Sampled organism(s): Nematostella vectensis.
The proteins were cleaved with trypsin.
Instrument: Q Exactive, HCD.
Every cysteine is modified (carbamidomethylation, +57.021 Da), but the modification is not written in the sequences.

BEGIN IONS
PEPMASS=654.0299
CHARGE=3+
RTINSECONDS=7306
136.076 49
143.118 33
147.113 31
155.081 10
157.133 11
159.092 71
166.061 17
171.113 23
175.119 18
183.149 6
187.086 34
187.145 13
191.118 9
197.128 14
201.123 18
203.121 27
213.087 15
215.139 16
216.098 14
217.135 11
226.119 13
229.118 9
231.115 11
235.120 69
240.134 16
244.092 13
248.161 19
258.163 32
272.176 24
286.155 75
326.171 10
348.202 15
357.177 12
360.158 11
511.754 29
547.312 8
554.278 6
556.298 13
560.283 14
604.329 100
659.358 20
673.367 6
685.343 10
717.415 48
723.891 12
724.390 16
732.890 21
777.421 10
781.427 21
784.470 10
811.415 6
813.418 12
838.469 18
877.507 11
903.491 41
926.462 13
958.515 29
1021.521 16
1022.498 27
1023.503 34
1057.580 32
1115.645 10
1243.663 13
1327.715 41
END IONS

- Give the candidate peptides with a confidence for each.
    VWIPHPDLVWIGGELTK (0.99)

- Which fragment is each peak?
  604.329	y6
286.155	b2
159.092	immonium W
235.120	int PH
717.415	y7
903.491	y8
1327.715	y12
143.118	int IG-CO
1057.580	b9
258.163	a2
147.113	y1
958.515	b8
171.113	int IG
732.890	y13++
781.427	y14++
248.161	y2
201.123	int DL-CO
724.390	y13-NH3++
215.139	int LT
348.202	int IPH
213.087	int PD
560.283	int PHPDL
197.128	int LT-H2O
244.092	int GGE
187.145	int LT-CO
1243.663	b10
357.177	int IGGE
723.891	y13-H2O++
326.171	int PDL
1115.645	y10
229.118	int DL
547.312	y5

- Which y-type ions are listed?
  y1, y2, y5, y6, y7, y8, y10, y12, y13 and y14.

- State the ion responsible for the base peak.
  The peak at m/z 604.329 is the ion y6, which here means the last 6 residues (GGELTK), charge 1+.

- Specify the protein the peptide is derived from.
  Uncharacterized protein (NEMVEDRAFT_v1g20072, A7S3A8), residues 3 to 19.